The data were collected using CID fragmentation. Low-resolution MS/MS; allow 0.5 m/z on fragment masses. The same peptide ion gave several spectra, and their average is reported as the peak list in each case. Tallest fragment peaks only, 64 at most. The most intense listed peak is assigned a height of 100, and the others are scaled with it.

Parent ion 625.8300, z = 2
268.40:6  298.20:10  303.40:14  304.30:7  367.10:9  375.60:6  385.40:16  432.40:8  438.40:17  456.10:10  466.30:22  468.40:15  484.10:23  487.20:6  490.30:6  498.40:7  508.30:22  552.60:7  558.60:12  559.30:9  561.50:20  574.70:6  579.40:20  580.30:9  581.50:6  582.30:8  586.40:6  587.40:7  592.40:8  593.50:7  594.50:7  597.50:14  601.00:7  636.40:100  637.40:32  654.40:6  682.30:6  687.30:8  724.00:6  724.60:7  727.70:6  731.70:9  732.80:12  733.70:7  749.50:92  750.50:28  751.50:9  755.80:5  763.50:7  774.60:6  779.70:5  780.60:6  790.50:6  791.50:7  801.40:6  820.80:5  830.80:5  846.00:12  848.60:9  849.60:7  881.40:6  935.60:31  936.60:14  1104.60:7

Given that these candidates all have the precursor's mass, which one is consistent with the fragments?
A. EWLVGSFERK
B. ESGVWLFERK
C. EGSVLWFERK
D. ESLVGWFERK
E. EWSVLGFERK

E, i.e. EWSVLGFERK.

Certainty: 99%
Explained peaks:
* 298.20 = b(2)-H2O
* 303.40 = y(2)
* 432.40 = y(3)
* 468.40 = y(8)^2+
* 561.50 = y(9)^2+
* 579.40 = y(4)
* 580.30 = y(4) M+1
* 587.40 = a(5)
* 636.40 = y(5)
* 637.40 = y(5) M+1
* 654.40 = b(6)-H2O
* 749.50 = y(6)
* 750.50 = y(6) M+1
* 791.50 = a(7)
* 801.40 = b(7)-H2O
* 848.60 = y(7)
* 935.60 = y(8)
* 936.60 = y(8) M+1